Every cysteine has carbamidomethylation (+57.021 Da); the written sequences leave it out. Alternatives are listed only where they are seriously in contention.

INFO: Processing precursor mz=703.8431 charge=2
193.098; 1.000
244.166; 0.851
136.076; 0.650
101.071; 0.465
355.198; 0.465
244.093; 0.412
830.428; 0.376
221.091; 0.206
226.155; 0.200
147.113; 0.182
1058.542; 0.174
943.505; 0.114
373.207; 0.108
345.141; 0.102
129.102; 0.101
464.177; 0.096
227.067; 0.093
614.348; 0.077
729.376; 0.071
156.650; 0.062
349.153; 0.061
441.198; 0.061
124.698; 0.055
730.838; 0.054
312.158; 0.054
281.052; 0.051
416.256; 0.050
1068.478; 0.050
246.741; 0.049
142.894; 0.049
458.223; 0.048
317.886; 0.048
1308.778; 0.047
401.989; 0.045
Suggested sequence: GYQDITDQIEPK (99%)
Modifications: none; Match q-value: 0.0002; Order taken from the database: G1-Y2, Q8-I9
Fragment annotation:
193.098; 1.000 a2
244.166; 0.851 y2
136.076; 0.650 Imm-Y
101.071; 0.465 Imm-Q
355.198; 0.465 y3-H2O
244.093; 0.412 int(QD)
830.428; 0.376 y7
221.091; 0.206 b2
226.155; 0.200 y2-H2O
147.113; 0.182 y1
1058.542; 0.174 y9
943.505; 0.114 y8
373.207; 0.108 y3
345.141; 0.102 int(TDQ)
129.102; 0.101 y1-H2O
464.177; 0.096 b4
227.067; 0.093 ?
614.348; 0.077 y5
729.376; 0.071 y6
156.650; 0.062 ?
349.153; 0.061 b3
441.198; 0.061 ?
124.698; 0.055 ?
730.838; 0.054 ?
312.158; 0.054 ?
281.052; 0.051 ?
416.256; 0.050 ?
1068.478; 0.050 ?
246.741; 0.049 ?
142.894; 0.049 ?
458.223; 0.048 int(QDIT)
317.886; 0.048 ?
1308.778; 0.047 ?
401.989; 0.045 ?

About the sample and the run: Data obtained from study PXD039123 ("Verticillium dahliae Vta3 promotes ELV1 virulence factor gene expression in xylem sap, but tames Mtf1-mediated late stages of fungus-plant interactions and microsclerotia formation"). The biological material was derived from Verticillium dahliae JR2. Sample conditions: strain: JR2; material: mycelium; medium: potato dextrose medium; time: 5 days growth; extract: GFP-Trap pull-down eluate. Digest: trypsin. The mass spectrometer was Q Exactive HF. Where isotope peaks gave a fragment's charge, it was converted to its singly charged m/z.